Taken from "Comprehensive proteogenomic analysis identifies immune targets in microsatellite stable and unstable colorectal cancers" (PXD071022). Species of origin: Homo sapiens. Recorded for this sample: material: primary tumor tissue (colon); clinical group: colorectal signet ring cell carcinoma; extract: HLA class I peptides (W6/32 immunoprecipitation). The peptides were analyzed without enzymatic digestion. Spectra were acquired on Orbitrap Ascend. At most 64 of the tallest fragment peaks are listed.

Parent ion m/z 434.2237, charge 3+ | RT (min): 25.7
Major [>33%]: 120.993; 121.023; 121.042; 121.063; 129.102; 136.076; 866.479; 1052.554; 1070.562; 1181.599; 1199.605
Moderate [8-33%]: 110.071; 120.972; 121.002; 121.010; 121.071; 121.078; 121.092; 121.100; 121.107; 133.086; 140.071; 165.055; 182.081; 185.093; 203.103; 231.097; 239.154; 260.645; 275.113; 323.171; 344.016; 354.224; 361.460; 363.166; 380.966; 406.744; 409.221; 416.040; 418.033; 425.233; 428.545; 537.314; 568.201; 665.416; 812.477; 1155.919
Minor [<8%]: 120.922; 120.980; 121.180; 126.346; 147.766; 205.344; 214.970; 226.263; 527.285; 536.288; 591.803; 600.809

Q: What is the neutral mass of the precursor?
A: The m/z less the proton mass (1.00728), all multiplied by 3, is 1299.649 Da.

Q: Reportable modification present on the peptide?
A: The answer is no.

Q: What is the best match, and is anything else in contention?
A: TEEEFKKRAY
Match confidence: 99%
Other candidates: nothing close

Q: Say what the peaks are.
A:
182.08 → y1 +Y
409.22 → y3 +RA
537.31 → y4 +K
665.42 → y5 +K
812.48 → y6 +F
406.74 → y6^2
1070.56 → y8 +EE
1199.61 → y9 +E
231.10 → b2 +TE
260.65 → y4-NH3^2
1052.55 → y8-H2O
1181.60 → y9-H2O
203.10 → a2
428.55 → precursor-NH3^3
136.08 → Imm-Y